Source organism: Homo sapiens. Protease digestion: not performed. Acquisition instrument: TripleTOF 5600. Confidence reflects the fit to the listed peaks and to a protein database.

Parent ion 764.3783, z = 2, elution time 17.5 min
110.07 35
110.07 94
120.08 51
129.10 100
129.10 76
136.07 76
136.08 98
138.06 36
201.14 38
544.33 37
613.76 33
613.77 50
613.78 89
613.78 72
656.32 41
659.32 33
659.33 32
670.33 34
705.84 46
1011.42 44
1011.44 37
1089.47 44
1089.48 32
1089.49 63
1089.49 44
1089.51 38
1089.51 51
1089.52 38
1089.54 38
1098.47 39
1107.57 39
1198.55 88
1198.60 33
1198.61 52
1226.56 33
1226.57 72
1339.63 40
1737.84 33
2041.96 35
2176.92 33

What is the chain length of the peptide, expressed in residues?
13 amino acid residues.

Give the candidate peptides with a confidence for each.
KSLTNDWEDHLAV
ID confidence: confident

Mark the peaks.
b10(2+) = 613.78; b6 = 659.33; b11(2+) = 670.33; b12(2+) = 705.84; b9 = 1089.49; y9 = 1098.47; a10 = 1198.55; b10 = 1226.56; b11 = 1339.63

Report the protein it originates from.
Heat shock protein HSP 90-alpha (HSP90AA1, P07900), residues 314 to 326; it is shared, with other genes numbering 1.

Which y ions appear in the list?
y9.